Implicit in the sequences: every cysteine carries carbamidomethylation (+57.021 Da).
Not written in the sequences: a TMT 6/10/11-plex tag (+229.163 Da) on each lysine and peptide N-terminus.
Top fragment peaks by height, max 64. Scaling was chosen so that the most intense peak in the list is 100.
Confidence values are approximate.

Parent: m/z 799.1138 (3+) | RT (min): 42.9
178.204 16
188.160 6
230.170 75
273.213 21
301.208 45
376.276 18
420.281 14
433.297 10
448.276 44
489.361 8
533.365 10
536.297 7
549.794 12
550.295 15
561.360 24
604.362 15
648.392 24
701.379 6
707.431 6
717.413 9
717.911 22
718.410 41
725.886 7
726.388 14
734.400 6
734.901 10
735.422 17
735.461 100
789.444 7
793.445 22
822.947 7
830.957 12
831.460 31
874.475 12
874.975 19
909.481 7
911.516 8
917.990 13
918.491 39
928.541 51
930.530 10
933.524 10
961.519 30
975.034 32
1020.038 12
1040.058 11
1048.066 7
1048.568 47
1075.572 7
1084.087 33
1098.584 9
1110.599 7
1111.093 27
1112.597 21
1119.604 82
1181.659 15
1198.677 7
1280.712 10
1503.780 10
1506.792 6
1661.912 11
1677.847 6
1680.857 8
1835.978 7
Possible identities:
  AFLSSPEHVNRPINGNGK - 0.99
Elemental formula: C100[13C]8H173N29[15N]2O30; Calculated monoisotopic mass: 2394.3174 Da; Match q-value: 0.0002; Observed mass: 2394.320 Da; Residues the ladder does not order: P6-E7, N10-R11, P12-I13, G15-N16
Assigned peaks:
178.204 16 ?
188.160 6 ?
230.170 75 tag ion
273.213 21 a1+
301.208 45 b1+
376.276 18 y1+
420.281 14 a2+
433.297 10 y2+
448.276 44 b2+
489.361 8 ?
533.365 10 a3+
536.297 7 ?
549.794 12 b8++
550.295 15 b8++ 13C
561.360 24 b3+
604.362 15 y4+
648.392 24 b4+
701.379 6 y5-NH3+
707.431 6 a5+
717.413 9 b5-H2O+
717.911 22 y11++
718.410 41 y5+
725.886 7 b11-NH3++
726.388 14 ?
734.400 6 b11++
734.901 10 b11++ 13C
735.422 17 b5+
735.461 100 ?
789.444 7 ?
793.445 22 parent-NH3+++
822.947 7 ?
830.957 12 y13++
831.460 31 ?
874.475 12 y14++
874.975 19 y14++ 13C
909.481 7 y15-NH3++
911.516 8 y7-NH3+
917.990 13 y15++
918.491 39 ?
928.541 51 y7+
930.530 10 ?
933.524 10 a7+
961.519 30 b7+
975.034 32 ?
1020.038 12 ?
1040.058 11 ?
1048.066 7 y17++
1048.568 47 ?
1075.572 7 ?
1084.087 33 ?
1098.584 9 b8+
1110.599 7 ?
1111.093 27 ?
1112.597 21 ?
1119.604 82 ?
1181.659 15 y9-NH3+
1198.677 7 y9+
1280.712 10 ?
1503.780 10 ?
1506.792 6 ?
1661.912 11 ?
1677.847 6 ?
1680.857 8 ?
1835.978 7 ?

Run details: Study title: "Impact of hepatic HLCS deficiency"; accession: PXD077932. Species: Mus musculus. Sample details: run type: fraction series; material: liver; genotype: Hlcs floxed; time: 24 h fasted; tmt mix: eGFP-injected control and iCre-injected Hlcs liver knockout; fraction: 10. Digested with trypsin. Fragmentation was carried out by HCD, with Orbitrap Fusion Lumos as the instrument.